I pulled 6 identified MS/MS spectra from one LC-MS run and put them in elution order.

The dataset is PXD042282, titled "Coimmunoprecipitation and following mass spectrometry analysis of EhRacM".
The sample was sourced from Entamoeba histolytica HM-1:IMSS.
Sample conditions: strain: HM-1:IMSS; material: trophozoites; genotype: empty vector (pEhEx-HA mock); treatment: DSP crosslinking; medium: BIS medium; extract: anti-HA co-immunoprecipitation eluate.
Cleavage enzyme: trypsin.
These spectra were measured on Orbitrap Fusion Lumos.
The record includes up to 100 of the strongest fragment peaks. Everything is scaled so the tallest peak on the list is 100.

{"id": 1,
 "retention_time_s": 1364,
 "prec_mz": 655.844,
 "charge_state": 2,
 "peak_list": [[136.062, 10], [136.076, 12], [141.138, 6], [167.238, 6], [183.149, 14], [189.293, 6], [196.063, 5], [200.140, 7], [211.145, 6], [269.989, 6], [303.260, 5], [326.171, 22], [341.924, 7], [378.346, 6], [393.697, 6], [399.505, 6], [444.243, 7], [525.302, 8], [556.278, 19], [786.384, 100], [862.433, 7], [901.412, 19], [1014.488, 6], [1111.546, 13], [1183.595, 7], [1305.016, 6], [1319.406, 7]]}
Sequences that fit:
  KAPLDPGTNNQR, 0.90
Chemical formula: C54H91N19O19
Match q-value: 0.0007
Neutral mass: 1309.673 Da
Order taken from the database: K1-A2, P6-R12
Fragment assignments: y7 = 786.384, y7++ = 393.697, y8 = 901.412, y9 = 1014.488, y10 = 1111.546, y10++ = 556.278, b2 = 200.140, b5 = 525.302, internal-PL-CO = 183.149, internal-PL = 211.145, internal-PLD = 326.171

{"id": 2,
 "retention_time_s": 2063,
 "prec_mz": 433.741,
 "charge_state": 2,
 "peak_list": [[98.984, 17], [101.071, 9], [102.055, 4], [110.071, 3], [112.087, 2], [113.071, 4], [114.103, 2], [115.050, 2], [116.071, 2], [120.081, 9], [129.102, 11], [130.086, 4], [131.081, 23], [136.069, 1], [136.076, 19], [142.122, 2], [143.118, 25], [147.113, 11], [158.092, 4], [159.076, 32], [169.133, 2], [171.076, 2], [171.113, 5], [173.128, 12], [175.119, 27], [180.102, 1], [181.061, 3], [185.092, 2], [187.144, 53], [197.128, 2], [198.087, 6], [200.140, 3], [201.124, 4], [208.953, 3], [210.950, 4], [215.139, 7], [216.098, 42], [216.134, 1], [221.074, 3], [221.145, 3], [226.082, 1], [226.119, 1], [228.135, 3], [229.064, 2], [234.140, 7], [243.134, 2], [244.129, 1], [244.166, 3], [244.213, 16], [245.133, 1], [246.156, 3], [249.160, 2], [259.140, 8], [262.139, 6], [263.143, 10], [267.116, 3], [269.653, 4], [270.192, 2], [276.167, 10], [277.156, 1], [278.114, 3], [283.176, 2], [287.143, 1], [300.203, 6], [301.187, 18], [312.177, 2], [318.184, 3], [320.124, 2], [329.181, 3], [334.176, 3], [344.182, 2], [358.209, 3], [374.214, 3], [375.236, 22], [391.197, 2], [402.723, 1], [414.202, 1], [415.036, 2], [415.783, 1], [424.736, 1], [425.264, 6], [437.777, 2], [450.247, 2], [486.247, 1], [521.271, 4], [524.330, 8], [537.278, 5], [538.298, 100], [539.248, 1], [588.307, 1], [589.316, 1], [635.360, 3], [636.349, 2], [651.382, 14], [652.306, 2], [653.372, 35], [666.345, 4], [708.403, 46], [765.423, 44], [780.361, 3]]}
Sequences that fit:
  TGGIYVTR, 0.99
Chemical formula: C38H63N11O12
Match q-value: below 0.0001
Neutral mass: 865.467 Da
Order taken from the database: none
Fragment assignments: y1 = 175.119, y2 = 276.167, y3 = 375.236, y4 = 538.298, y4++ = 269.653, y5 = 651.382, y6 = 708.403, y7 = 765.423, b2 = 159.076, b3 = 216.098, b4 = 329.181, y1-NH3 = 158.092, y2-NH3 = 259.140, y3-NH3 = 358.209, y4-NH3 = 521.271, y7-H2O++ = 374.214, b3-H2O = 198.087, a2 = 131.081, a4 = 301.187, precursor-H2O++ = 424.736, internal-GG = 115.050, internal-GI-CO = 143.118, internal-GI = 171.113, internal-VT-CO = 173.128, internal-VT = 201.124, internal-GGI = 228.135, internal-IY-CO = 249.160, internal-IY = 277.156, internal-GIY = 334.176, internal-GGIY = 391.197, Imm-R-NH3 = 112.087, Imm-Y = 136.076

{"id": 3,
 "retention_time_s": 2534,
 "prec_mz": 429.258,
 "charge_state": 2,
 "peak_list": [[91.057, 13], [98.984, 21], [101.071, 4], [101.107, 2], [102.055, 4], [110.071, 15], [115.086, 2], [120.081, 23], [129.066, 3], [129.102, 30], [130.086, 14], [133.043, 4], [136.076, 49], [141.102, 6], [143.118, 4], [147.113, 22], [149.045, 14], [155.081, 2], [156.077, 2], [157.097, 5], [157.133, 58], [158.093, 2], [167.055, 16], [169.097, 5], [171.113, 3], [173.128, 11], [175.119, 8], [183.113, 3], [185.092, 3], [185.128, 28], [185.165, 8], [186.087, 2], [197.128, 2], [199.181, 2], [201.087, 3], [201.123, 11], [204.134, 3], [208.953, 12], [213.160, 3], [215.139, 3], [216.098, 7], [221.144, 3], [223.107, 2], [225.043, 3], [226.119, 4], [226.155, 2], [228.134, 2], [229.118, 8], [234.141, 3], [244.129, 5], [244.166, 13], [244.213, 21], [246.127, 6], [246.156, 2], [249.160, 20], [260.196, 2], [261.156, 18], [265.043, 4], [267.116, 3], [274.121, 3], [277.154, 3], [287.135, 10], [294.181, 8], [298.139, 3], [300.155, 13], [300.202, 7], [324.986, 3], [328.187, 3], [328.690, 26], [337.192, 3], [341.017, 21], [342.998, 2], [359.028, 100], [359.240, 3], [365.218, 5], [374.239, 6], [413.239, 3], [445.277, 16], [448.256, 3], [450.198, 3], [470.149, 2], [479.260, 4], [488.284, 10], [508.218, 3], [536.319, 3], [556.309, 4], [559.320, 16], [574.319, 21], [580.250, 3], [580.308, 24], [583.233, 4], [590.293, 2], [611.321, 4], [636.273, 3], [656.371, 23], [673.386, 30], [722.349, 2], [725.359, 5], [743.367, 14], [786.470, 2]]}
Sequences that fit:
  ALVEALNK, 0.99
Chemical formula: C38H68N10O12
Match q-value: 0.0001
Neutral mass: 856.501 Da
Order taken from the database: none
Fragment assignments: y1 = 147.113, y2 = 261.156, y3 = 374.239, y4 = 445.277, y5 = 574.319, y6 = 673.386, y7 = 786.470, b2 = 185.128, b4 = 413.239, y1-H2O = 129.102, y1-NH3 = 130.086, y2-NH3 = 244.129, y5-H2O = 556.309, a2 = 157.133, internal-VEA = 300.155, Imm-K = 101.107, Imm-E = 102.055

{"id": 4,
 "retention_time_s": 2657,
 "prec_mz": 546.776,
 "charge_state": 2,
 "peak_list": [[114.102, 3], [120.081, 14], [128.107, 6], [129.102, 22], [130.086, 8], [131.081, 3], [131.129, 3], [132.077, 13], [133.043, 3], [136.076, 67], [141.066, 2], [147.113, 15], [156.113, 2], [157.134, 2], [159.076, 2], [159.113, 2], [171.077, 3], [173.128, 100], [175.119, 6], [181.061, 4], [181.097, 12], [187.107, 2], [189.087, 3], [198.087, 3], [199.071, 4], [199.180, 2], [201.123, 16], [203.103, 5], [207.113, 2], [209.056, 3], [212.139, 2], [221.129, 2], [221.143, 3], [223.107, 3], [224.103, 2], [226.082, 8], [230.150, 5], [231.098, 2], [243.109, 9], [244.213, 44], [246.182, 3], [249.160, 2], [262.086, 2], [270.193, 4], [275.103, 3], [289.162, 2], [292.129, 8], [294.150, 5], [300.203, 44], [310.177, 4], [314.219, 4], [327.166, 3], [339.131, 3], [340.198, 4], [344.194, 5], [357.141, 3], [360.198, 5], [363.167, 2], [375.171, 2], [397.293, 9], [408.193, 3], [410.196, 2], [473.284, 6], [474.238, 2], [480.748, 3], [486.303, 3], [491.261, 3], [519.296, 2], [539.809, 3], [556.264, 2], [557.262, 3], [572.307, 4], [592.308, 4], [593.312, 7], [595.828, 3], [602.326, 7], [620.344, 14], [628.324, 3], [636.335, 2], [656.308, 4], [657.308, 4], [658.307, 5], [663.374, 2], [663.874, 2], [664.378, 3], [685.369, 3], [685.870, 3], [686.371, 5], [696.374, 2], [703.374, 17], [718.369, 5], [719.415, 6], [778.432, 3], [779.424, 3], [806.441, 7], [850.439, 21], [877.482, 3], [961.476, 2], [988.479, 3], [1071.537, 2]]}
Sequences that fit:
  NQFTEIANR, 0.90
Chemical formula: C46H73N15O16
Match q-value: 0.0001
Neutral mass: 1091.537 Da
Order taken from the database: N1-Q2
Fragment assignments: y1 = 175.119, y2 = 289.162, y3 = 360.198, y4 = 473.284, y5 = 602.326, y6 = 703.374, y7 = 850.439, b2 = 243.109, y6-H2O = 685.369, y8-NH3 = 961.476, y8-H2O++ = 480.748, b2-NH3 = 226.082, Imm-F = 120.081

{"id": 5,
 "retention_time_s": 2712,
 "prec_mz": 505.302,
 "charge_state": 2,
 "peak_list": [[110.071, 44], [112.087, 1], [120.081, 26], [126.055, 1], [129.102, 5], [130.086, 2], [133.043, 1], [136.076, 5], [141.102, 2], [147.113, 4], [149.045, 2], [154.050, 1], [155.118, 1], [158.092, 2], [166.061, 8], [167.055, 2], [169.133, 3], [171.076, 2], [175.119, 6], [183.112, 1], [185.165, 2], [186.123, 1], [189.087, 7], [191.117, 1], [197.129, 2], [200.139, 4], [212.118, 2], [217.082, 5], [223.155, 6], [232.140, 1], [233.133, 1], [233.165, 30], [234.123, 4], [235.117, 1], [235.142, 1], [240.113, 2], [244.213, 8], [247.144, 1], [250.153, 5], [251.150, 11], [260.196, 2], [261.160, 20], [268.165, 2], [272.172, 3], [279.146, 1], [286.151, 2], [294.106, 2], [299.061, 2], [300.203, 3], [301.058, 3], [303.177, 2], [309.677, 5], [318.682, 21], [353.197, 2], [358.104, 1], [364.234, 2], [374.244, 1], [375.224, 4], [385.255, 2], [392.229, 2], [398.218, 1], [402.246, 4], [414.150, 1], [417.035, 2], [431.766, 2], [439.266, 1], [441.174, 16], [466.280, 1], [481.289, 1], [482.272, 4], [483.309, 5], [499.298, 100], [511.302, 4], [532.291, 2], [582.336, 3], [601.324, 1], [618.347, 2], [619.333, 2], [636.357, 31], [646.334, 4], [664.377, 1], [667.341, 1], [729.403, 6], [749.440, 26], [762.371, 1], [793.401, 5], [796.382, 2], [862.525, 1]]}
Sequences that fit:
  FIIHPVAGR, 0.99
Chemical formula: C48H76N14O10
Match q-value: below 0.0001
Neutral mass: 1008.589 Da
Order taken from the database: none
Fragment assignments: y1 = 175.119, y2 = 232.140, y3 = 303.177, y4 = 402.246, y5 = 499.298, y5++ = 250.153, y6 = 636.357, y6++ = 318.682, y7 = 749.440, y7++ = 375.224, y8 = 862.525, y8++ = 431.766, b2 = 261.160, b3 = 374.244, b4 = 511.302, y1-NH3 = 158.092, y3-NH3 = 286.151, y5-NH3 = 482.272, y6-NH3 = 619.333, a2 = 233.165, a4 = 483.309, internal-PV-CO = 169.133, internal-PV = 197.129, internal-IH-CO = 223.155, internal-HP = 235.117, internal-IH = 251.150, internal-PVA = 268.165, internal-IIH = 364.234, Imm-H = 110.071, Imm-R-NH3 = 112.087, Imm-F = 120.081

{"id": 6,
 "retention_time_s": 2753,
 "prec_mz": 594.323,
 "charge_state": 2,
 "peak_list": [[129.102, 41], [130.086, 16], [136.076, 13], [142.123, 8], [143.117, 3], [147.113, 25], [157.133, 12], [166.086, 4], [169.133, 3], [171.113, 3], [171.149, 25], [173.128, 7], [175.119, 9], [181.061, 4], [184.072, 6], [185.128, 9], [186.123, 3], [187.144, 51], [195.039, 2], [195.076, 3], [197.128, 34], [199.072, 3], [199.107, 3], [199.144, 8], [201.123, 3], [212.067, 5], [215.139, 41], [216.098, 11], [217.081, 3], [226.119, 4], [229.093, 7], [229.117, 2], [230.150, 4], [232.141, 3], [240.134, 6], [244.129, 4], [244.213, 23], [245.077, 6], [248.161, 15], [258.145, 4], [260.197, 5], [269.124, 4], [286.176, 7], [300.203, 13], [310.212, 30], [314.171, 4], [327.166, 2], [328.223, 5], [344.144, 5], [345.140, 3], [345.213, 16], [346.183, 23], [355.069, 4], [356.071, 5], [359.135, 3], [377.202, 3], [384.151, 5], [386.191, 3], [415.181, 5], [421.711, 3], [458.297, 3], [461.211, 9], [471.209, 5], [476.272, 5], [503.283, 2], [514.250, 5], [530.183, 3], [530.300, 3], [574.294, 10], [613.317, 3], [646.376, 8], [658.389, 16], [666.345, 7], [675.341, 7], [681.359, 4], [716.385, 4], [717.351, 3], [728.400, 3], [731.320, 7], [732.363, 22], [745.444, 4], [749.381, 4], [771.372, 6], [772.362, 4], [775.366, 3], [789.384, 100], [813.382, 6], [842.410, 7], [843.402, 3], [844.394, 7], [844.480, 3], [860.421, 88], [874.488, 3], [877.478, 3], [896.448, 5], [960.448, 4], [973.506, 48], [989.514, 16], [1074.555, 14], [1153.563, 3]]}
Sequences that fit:
  ITLAGGTIDNGR, 0.99
Chemical formula: C49H86N16O18
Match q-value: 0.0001
Neutral mass: 1186.631 Da
Order taken from the database: none
Fragment assignments: y1 = 175.119, y2 = 232.141, y3 = 346.183, y4 = 461.211, y5 = 574.294, y6 = 675.341, y7 = 732.363, y8 = 789.384, y9 = 860.421, y10 = 973.506, y11 = 1074.555, b2 = 215.139, b3 = 328.223, y8-H2O = 771.372, y8-NH3 = 772.362, y8-H2O++ = 386.191, y9-H2O = 842.410, y9-NH3 = 843.402, y9-H2O++ = 421.711, b2-H2O = 197.128, b3-H2O = 310.212, a2 = 187.144, internal-LA-CO = 157.133, internal-LA = 185.128, internal-ID-CO = 201.123, internal-GGT = 216.098, internal-ID = 229.117, internal-TLA = 286.176
Likely co-fragmented peptide: VVDEVAVVETK [z=2] - y1 = 147.113, b2 = 199.144, y2 = 248.161, b3 = 314.171, y3 = 377.202, y4 = 476.272, b6 = 613.317, y6 = 646.376, y7 = 745.444, y8 = 874.488, y9 = 989.514